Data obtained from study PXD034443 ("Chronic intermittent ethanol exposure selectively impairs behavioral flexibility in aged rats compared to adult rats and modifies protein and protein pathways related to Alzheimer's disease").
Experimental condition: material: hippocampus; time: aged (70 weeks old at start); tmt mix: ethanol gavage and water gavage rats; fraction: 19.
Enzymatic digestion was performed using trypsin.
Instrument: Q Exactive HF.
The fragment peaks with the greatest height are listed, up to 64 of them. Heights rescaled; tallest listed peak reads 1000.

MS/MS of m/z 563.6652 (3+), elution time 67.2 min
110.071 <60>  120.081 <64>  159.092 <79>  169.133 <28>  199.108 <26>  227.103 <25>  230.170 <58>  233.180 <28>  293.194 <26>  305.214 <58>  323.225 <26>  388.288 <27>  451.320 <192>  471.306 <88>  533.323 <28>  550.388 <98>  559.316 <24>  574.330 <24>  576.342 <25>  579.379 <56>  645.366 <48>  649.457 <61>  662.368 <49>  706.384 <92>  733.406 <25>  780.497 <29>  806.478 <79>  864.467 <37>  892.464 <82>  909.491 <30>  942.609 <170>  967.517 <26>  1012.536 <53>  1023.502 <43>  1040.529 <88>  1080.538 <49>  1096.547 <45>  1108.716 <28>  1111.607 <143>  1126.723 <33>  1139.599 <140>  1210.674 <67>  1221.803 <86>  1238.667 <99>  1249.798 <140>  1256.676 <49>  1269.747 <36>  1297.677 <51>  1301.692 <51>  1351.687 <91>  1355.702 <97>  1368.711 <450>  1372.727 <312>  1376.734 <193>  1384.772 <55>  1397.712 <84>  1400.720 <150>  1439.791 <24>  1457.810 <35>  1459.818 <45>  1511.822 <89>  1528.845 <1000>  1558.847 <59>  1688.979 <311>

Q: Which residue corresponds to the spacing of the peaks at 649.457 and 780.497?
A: The gap is 131.040, which matches methionine (M), residue mass 131.040.

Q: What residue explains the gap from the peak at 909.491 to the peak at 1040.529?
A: Observed difference: 131.038. Matching residue: methionine (M). Residue mass: 131.040.

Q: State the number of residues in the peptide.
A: Residues: 8.

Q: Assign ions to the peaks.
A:
- y1, 451.320
- y2, 550.388
- y3, 649.457
- y4, 780.497
- y7, 1269.747
- b2, 576.342
- b4, 909.491
- b5, 1040.529
- b6, 1139.599
- b7, 1238.667
- b2-NH3, 559.316
- b3-NH3, 706.384
- b4-NH3, 892.464
- b5-NH3, 1023.502
- a5, 1012.536
- a6, 1111.607
- a7, 1210.674
- prec, 1688.979
- Imm-F, 120.081
- Imm-W, 159.092
- cleaved tag, 305.214

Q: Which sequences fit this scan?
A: (tmtpro)-DRFWMVVK(tmtpro)
Match probability: 99%
Runners-up: none

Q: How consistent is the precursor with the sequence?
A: Calculated m/z 563.6649 implies an error of +0.5 ppm.

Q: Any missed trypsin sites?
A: Count: 1. Location: after R2.